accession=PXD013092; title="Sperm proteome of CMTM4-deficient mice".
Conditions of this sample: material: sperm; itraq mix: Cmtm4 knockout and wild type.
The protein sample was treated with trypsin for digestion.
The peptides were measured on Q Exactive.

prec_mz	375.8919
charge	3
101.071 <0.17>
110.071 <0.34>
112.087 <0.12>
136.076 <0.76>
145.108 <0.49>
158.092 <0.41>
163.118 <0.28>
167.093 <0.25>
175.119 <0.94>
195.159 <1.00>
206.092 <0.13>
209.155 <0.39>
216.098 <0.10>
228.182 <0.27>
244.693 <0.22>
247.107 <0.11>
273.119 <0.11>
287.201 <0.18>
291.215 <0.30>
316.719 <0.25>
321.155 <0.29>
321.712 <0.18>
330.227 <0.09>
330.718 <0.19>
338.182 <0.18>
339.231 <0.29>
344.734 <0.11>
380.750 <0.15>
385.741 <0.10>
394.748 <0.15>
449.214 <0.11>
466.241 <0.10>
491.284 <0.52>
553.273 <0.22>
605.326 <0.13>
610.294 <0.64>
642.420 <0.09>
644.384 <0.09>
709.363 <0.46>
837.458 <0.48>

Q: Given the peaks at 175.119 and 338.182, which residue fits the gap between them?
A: For a gap of 163.063, the match is tyrosine (Y), with residue mass 163.063.

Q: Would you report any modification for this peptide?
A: Modified: yes (an iTRAQ 4-plex tag on the N-terminus and an iTRAQ 4-plex tag on K1).

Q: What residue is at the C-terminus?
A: R (arginine).

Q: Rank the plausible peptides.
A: (itraq4)-K(itraq4)VGSQYR (high, 99%)

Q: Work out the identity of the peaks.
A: 101.071 (imm(Q)), 112.087 (imm(R-NH3)), 136.076 (imm(Y)), 145.108 (tag ion), 158.092 (y1-NH3+), 175.119 (y1+), 209.155 (b1++), 216.098 (int(SQ)), 273.119 (int(GSQ)), 287.201 (b3++), 321.155 (y2-NH3+), 321.712 (b4-H2O++), 330.718 (b4++), 338.182 (y2+), 385.741 (b5-H2O++), 394.748 (b5++), 449.214 (y3-NH3+), 466.241 (y3+), 553.273 (y4+), 610.294 (y5+), 642.420 (b4-H2O+), 709.363 (y6+)

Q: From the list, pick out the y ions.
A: y1, y2, y3, y4, y5 and y6.

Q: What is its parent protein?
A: Complement factor B (Cfb, P04186), residues 173 to 179 (shared; other genes: 1).

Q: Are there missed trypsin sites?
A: Missed cleavages: 1; C-terminal to K1.

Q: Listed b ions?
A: b1, b3, b4 and b5.